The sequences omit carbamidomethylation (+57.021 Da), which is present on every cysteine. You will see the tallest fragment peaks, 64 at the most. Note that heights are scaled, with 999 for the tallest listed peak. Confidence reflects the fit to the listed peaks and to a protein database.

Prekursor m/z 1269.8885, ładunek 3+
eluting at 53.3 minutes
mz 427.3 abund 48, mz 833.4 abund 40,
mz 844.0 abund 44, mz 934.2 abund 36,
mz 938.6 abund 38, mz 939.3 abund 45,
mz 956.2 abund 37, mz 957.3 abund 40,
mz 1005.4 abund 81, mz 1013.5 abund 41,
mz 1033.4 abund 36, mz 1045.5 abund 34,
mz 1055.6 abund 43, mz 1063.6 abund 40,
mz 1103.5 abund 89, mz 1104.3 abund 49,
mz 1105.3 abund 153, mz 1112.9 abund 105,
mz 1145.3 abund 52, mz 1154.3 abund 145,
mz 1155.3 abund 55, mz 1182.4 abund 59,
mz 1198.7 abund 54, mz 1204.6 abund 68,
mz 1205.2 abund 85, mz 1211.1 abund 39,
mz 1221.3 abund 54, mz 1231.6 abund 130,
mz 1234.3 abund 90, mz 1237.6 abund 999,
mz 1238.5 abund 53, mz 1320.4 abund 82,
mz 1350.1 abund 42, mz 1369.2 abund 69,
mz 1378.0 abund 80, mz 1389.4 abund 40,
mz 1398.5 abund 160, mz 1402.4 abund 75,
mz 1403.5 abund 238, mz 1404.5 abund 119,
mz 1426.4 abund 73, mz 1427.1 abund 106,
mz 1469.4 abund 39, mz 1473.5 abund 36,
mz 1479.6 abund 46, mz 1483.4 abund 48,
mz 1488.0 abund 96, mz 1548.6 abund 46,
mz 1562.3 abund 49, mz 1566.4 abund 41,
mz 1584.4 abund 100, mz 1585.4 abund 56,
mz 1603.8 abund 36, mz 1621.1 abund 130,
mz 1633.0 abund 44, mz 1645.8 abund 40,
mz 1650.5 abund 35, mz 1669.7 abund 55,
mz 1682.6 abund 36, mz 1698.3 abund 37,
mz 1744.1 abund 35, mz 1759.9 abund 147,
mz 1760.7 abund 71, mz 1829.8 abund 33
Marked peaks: y7 833.4 | y9 1005.4 | y13 1403.5 | y14 1584.4 | y25++ 1398.5 | y27++ 1483.4 | y32++ 1682.6 | b11 1013.5 | b18 1759.9 | b22++ 1112.9 | b27++ 1402.4 | b29++ 1488.0 | y16-H3PO4++ 844.0 | y19-H3PO4++ 1033.4 | y26-H3PO4++ 1378.0 | b22-H3PO4++ 1063.6 | b23-H3PO4++ 1154.3 | b32-H3PO4++ 1621.1 | b22-H2O++ or y10-NH3 1103.5 | b25-H3PO4++ or y11-H2O 1231.6 | precursor-H3PO4+++ 1237.6 | y13 13C 1404.5 | y14 13C 1585.4
Candidate: SQEVTAGGILGPGNHLLDS[Phospho]PSLT[Phospho]PGEDGDS[Phospho]PVPTPR, probability 35% / SQEVTAGGILGPGNHLLDS[Phospho]PS[Phospho]LTPGEDGDS[Phospho]PVPTPR, probability 25% / SQEVTAGGILGPGNHLLDS[Phospho]PSLT[Phospho]PGEDGDSPVPT[Phospho]PR, probability 10% / SQEVTAGGILGPGNHLLDS[Phospho]PS[Phospho]LTPGEDGDSPVPT[Phospho]PR, probability 5%
The site of the modification is ambiguous.
Neutral mass: 3806.644 Da

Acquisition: The biological material was derived from Mus musculus. Part of a tissue atlas of mouse protein expression and phosphorylation across nine tissues. These runs hold brain protein expression profiled by GeLC-MS, with 12 gel slices, and testis phosphoproteome profiled by SCX fractionation and IMAC enrichment, with 12 fractions each injected twice. Protease used: trypsin. Mass spectrometer: LTQ Orbitrap. Fragmentation method: CID. Fragment masses are of low resolution, good to about 0.5 m/z.